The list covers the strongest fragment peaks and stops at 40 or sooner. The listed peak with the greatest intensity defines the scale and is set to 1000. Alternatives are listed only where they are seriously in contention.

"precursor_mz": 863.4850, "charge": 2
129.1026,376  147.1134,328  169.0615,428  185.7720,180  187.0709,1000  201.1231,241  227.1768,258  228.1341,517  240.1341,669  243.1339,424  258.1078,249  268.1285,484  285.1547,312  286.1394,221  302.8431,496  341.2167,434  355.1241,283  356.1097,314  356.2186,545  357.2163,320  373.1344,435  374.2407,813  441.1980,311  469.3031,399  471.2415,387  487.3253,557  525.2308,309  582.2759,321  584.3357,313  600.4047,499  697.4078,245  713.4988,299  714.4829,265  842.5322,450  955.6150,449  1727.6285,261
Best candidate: EGVQEDILEILLNLK - very high, 99%
PTMs: none; Elemental formula: C77H132N18O26; Calculated mass: 1724.9560 Da; Precursor mass error: -0.3 ppm; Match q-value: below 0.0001; Taxon: Proteus mirabilis; Neutral mass: 1724.955 Da; Residues whose order the peaks leave open: E1-G2, Q4-I7, N13-L14
Identified fragments:
129.1026,376 [y1-H2O]  147.1134,328 [y1]  169.0615,428 [b2-H2O]  185.7720,180 [?]  187.0709,1000 [b2]  201.1231,241 [?]  227.1768,258 [internal IL]  228.1341,517 [internal VQ]  240.1341,669 [?]  243.1339,424 [internal LE]  258.1078,249 [internal QE]  268.1285,484 [b3-H2O]  285.1547,312 [internal GVQ]  286.1394,221 [b3]  302.8431,496 [?]  341.2167,434 [internal LLN]  355.1241,283 [internal QED-H2O]  356.1097,314 [?]  356.2186,545 [internal ILE]  357.2163,320 [y3-NH3]  373.1344,435 [internal QED]  374.2407,813 [y3]  441.1980,311 [?]  469.3031,399 [y8-H2O²⁺]  471.2415,387 [internal EDIL]  487.3253,557 [y4]  525.2308,309 [b5-H2O]  582.2759,321 [?]  584.3357,313 [?]  600.4047,499 [y5]  697.4078,245 [?]  713.4988,299 [y6]  714.4829,265 [?]  842.5322,450 [y7]  955.6150,449 [y8]  1727.6285,261 [?]

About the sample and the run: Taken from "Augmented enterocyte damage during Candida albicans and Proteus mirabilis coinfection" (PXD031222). Organisms in this study: Candida albicans and Proteus mirabilis HI4320. Peptides were generated by digestion with trypsin. The instrument in this experiment was Q Exactive HF.